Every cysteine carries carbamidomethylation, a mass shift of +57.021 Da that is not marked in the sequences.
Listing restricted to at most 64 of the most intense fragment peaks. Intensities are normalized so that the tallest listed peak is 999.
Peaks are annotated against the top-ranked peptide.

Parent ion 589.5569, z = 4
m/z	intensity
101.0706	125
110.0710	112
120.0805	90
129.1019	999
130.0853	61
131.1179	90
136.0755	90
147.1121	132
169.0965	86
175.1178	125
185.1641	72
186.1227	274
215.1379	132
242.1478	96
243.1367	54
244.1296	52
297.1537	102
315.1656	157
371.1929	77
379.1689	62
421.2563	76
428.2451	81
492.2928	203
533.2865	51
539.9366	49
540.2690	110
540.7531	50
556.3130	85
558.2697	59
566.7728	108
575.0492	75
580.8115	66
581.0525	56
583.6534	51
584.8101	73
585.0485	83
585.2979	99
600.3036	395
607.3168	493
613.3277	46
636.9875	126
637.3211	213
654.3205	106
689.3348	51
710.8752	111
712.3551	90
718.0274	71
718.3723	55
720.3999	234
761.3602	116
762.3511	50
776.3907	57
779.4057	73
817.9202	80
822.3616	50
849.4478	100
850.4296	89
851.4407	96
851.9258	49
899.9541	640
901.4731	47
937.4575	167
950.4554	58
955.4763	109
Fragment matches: y1 +R 175.1178, y3 +FV 421.2563, y4 +A 492.2928, y5 +D 607.3168, y6 +I 720.3999, y7 +E 849.4478, y11++ 654.3205, y12++ +I 710.8752, y13++ +H 779.4057, y15++ +GS 851.4407, y16++ +P 899.9541, y16+++ 600.3036, y20++++ 575.0492, b2 +GK 186.1227, b3 +E 315.1656, b4 +L 428.2451, b5 +Q 556.3130, b13++ 689.3348, b15++ +KE 817.9202, y17-NH3++ 955.4763, b2-NH3 169.0965, b3-H2O 297.1537, precursor-H2O++++ 584.8101, precursor-NH3++++ 585.0485, internal LQ 242.1478, internal DK 244.1296, internal ELQ 371.1929, internal PGSH 379.1689, imm Q 101.0706, imm H 110.0710, imm F 120.0805, precursor-NH3++++ isotope 585.2979
Possible sequences:
1) GKELQPGSHIQSDKEIDAFVR isolated at M+1 (probable, 90%)
Modifications: none
Chemical formula: C102H164N30O34
Intensity explained: 57%
Bonds covered: 16 of 20
Taxon: Homo sapiens
Observed mass: 2354.198 Da (M+1 peak)
Order not shown by the fragments: G7-S8, Q11-D13, F19-V20

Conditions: Species sampled: Homo sapiens. Digestion enzyme: trypsin. The fragments were produced by HCD.